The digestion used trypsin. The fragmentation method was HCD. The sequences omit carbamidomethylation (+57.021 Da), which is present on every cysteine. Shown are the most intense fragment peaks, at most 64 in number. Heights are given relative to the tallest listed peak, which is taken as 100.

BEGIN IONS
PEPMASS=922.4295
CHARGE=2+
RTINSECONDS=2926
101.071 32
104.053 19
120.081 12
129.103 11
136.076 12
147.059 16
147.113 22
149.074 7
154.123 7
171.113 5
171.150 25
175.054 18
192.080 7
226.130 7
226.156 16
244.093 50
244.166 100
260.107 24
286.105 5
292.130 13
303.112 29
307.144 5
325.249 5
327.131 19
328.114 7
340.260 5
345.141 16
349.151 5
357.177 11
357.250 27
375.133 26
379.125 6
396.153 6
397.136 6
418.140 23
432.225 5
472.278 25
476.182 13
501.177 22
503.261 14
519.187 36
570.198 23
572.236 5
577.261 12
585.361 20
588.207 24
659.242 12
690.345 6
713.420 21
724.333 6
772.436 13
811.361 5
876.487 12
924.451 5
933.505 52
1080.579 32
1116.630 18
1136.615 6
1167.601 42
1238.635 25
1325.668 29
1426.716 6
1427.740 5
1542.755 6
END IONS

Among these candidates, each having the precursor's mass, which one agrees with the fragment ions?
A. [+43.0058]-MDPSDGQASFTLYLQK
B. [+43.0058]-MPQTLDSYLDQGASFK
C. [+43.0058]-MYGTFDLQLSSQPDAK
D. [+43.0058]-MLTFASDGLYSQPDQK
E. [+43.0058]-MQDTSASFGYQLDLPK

Choose E, [+43.0058]-MQDTSASFGYQLDLPK. Matched b and y ions: 2 for A, 2 for B, 2 for C, 2 for D and 17 for E.

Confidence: fairly confident, 90%
Fragment ions:
- imm(Q), 101.071
- imm(M), 104.053
- imm(F), 120.081
- y1-H2O, 129.103
- imm(Y), 136.076
- a1, 147.059
- y1, 147.113
- b1, 175.054
- y2-H2O, 226.156
- internal QD, 244.093
- y2, 244.166
- internal YQ, 292.130
- b2, 303.112
- internal QDT-H2O, 327.131
- internal QDT, 345.141
- internal GYQ, 349.151
- internal QLD, 357.177
- y3, 357.250
- b3, 418.140
- y4, 472.278
- b4-H2O, 501.177
- b4, 519.187
- y5, 585.361
- b5-H2O, 588.207
- b6-H2O, 659.242
- y6, 713.420
- y7, 876.487
- y8, 933.505
- y9, 1080.579
- y10, 1167.601
- y11, 1238.635
- y12, 1325.668
- y13, 1426.716